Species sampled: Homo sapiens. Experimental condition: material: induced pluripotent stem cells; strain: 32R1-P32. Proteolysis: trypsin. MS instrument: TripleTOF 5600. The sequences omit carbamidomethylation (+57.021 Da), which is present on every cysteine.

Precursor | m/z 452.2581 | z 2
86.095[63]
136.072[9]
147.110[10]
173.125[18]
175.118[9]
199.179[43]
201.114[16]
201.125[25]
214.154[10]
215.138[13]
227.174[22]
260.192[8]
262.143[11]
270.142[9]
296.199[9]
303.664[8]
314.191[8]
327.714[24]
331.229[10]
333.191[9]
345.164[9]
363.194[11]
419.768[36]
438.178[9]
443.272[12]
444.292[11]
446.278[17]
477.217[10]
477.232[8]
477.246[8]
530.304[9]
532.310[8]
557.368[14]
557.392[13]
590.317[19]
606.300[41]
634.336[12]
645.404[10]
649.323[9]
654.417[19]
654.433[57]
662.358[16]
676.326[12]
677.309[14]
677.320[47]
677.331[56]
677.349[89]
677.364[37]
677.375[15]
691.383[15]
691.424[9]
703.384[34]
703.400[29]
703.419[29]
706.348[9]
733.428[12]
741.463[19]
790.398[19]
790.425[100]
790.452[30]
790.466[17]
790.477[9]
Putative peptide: LLSLNTDK
Certainty: 0.95
Other possibilities: ISLLNSEK, probability 0.05
More than one sequence is compatible with the scan.
Modified residues: none
Chemical formula: C39H70N10O14
Calculated monoisotopic mass: 902.5073 Da
Matched intensity: 30%
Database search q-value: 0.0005
Peak labels under the best match:
y1: 147.110
y2: 262.143
y3: 363.194
y4: 477.232
y5: 590.317
y6: 677.349
y7: 790.425
b2: 227.174
b3-H2O: 296.199
a2: 199.179
immonium L/I: 86.095